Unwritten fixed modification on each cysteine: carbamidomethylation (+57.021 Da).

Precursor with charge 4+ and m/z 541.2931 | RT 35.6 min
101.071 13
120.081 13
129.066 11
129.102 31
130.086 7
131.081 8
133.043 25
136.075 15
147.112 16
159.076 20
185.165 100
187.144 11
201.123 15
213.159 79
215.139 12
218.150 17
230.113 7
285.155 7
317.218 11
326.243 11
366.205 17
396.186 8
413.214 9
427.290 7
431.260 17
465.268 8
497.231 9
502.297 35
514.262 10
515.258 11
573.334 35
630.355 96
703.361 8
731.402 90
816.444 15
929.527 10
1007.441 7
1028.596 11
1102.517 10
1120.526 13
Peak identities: 147.112: y1 +K | 218.150: y2 +A | 317.218: y3 +V | 431.260: y4 +N | 502.297: y5 +A | 573.334: y6 +A | 630.355: y7 +G | 731.402: y8 +T | 366.205: y8++ | 213.159: b2 +IV | 326.243: b3 +L | 427.290: b4 +T | 929.527: b9 | 465.268: b9++ | 1028.596: b10 +V | 129.102: y1-H2O | 130.086: y1-NH3 | 201.123: y2-NH3 | 185.165: a2 | 101.071: int. GA-CO | 129.066: int. GA | 131.081: int. TG-CO | 159.076: int. TG | 187.144: int. LT-CO | 215.139: int. LT | 230.113: int. TGA | 285.155: int. ANV | 133.043: C(cam) immonium
Peptide call: IVLTGTKDTVCSGVTGAANVAK
Posterior probability: 0.99
Monoisotopic mass: 2161.1413 Da | Matched intensity: 85% | Order not shown by the fragments: I1-V2, G5-T9, C11-V14

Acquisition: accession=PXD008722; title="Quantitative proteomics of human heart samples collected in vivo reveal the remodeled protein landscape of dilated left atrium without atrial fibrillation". In terms of species, the sample is from Homo sapiens. Recorded for this sample: material: right atrium biopsy; clinical group: mitral valve regurgitation; fraction: 2. The proteins had been digested by trypsin. For these measurements the instrument was Q Exactive and fragmentation was done by HCD.